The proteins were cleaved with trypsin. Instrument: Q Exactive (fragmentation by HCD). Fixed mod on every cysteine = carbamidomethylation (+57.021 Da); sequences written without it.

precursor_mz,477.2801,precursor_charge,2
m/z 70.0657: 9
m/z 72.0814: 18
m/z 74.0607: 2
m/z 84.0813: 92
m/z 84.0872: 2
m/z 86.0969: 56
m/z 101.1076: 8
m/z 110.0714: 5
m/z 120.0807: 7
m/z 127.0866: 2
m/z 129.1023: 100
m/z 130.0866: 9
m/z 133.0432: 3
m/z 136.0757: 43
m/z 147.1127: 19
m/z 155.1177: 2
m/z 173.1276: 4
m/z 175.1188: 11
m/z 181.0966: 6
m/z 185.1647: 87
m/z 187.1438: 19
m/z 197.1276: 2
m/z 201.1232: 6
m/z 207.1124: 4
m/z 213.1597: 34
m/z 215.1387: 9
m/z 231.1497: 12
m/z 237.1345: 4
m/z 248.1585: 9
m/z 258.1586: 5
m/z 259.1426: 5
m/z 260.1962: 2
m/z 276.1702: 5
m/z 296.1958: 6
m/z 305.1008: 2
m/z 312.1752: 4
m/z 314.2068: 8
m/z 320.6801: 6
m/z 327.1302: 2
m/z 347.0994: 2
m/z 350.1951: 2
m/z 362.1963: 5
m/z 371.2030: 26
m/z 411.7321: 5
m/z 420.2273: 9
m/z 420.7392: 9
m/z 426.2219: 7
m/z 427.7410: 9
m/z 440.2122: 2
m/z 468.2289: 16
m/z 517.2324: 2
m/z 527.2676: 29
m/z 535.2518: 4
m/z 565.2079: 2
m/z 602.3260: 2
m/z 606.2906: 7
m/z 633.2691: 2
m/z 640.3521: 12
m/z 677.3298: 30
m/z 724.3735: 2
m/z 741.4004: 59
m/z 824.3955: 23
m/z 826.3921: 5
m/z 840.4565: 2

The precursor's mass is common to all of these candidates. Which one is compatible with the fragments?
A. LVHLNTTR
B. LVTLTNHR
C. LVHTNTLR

B: LVTLTNHR.

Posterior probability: 0.99
Explained peaks: imm(V) at 72.0814, imm(T) at 74.0607, imm(L/I) at 86.0969, imm(H) at 110.0714, VT-CO internal at 173.1276, y1 at 175.1188, a2 at 185.1647, TL-CO internal at 187.1438, TL-H2O internal at 197.1276, VT internal at 201.1232, b2 at 213.1597, TL internal at 215.1387, b3-H2O at 296.1958, y2 at 312.1752, b3 at 314.2068, y5(2+) at 320.6801, y6-H2O(2+) at 362.1963, y6(2+) at 371.2030, y7-H2O(2+) at 411.7321, y7(2+) at 420.7392, y3 at 426.2219, y4 at 527.2676, y5 at 640.3521, y6-NH3 at 724.3735, y6 at 741.4004